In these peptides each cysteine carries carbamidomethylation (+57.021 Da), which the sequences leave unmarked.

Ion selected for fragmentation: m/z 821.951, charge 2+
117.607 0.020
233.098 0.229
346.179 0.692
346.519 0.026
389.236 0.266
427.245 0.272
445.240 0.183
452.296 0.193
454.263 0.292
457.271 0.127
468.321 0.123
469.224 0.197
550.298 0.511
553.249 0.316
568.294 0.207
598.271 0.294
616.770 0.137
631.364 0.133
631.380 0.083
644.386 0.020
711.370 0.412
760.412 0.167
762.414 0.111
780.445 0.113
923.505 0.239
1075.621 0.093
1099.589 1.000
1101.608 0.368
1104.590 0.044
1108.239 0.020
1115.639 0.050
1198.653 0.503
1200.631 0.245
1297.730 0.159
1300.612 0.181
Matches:
* TMLVVPELELELEK (almost certain, 99%)
Modified residues: none
Elemental formula: C74H127N15O24S
Matched intensity: 53%
Bond coverage: 7 of 13
Source protein: 5'-nucleotidase (CHLRE_10g456900v5, A0A2K3DBK2)
Location: 543-556
Neutral mass: 1641.887 Da
Stretches of unproven order: T1-M2, P6-L8, L10-E11, L12-K14
Ions assigned:
b2	233.098
b3	346.179
y3	389.236
b4-H2O	427.245
b4	445.240
y9^2+	550.298
y5	631.364
y6	760.412
y13-H2O^2+	762.414
y9	1099.589
y10	1198.653
y11	1297.730

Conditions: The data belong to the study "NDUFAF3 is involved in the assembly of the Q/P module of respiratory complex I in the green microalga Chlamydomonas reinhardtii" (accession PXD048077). This one is from Chlamydomonas reinhardtii. Digest: trypsin. Acquisition instrument: Q Exactive.